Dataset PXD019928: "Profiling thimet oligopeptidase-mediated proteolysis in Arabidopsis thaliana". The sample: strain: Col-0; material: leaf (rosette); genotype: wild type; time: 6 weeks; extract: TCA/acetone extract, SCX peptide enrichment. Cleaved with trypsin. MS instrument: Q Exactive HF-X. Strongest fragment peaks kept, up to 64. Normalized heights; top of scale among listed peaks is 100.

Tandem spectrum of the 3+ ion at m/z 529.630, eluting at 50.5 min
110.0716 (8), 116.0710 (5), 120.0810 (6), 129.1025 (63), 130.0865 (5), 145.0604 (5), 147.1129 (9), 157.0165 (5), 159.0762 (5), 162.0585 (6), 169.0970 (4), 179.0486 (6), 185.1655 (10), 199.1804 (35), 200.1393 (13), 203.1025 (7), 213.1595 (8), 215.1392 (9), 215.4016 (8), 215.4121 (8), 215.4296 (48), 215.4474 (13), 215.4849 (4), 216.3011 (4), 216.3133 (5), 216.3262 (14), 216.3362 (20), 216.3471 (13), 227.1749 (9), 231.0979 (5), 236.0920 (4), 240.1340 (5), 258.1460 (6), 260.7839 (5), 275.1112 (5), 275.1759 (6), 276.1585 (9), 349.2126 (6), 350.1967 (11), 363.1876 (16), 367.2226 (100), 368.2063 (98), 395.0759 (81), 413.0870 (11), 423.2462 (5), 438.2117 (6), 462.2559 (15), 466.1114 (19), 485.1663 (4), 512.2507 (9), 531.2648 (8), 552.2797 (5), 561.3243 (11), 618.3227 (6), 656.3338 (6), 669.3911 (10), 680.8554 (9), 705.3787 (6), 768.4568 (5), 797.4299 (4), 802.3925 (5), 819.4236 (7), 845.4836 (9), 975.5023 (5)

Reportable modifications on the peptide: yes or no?
Yes, report deamidation on N5.

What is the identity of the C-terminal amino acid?
Lysine, written K.

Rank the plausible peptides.
LIAKN(deam)AGVNGSVVSEK
Confidence: strong, 95%

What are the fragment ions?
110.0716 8 ?
116.0710 5 ?
120.0810 6 ?
129.1025 63 y_1-H2O
130.0865 5 y_1-NH3
145.0604 5 ?
147.1129 9 y_1
157.0165 5 ?
159.0762 5 ?
162.0585 6 ?
169.0970 4 ?
179.0486 6 ?
185.1655 10 ?
199.1804 35 a_2
200.1393 13 ?
203.1025 7 ?
213.1595 8 ?
215.1392 9 ?
215.4016 8 ?
215.4121 8 ?
215.4296 48 ?
215.4474 13 ?
215.4849 4 ?
216.3011 4 ?
216.3133 5 ?
216.3262 14 ?
216.3362 20 ?
216.3471 13 ?
227.1749 9 b_2
231.0979 5 ?
236.0920 4 ?
240.1340 5 ?
258.1460 6 y_2-H2O
260.7839 5 ?
275.1112 5 ?
275.1759 6 ?
276.1585 9 y_2
349.2126 6 ?
350.1967 11 ?
363.1876 16 y_3
367.2226 100 ?
368.2063 98 ?
395.0759 81 ?
413.0870 11 ?
423.2462 5 ?
438.2117 6 ?
462.2559 15 y_4
466.1114 19 ?
485.1663 4 ?
512.2507 9 ?
531.2648 8 ?
552.2797 5 ?
561.3243 11 y_5
618.3227 6 ?
656.3338 6 ?
669.3911 10 b_7
680.8554 9 y_14++
705.3787 6 y_7
768.4568 5 b_8
797.4299 4 ?
802.3925 5 y_8-NH3
819.4236 7 y_8
845.4836 9 ?
975.5023 5 y_10

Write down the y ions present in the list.
y1, y2, y3, y4, y5, y7, y8, y10 and y14.

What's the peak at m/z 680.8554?
The ion at m/z 680.8554 is y_14++, corresponding to the last 14 residues (AKNAGVNGSVVSEK), charge 2+.

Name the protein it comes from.
Chaperonin 60 subunit beta 1, chloroplastic (CPN60B1, P21240), residues 509 to 524 (shared; other genes: 8).

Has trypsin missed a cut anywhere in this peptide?
The peptide has 1, after K4.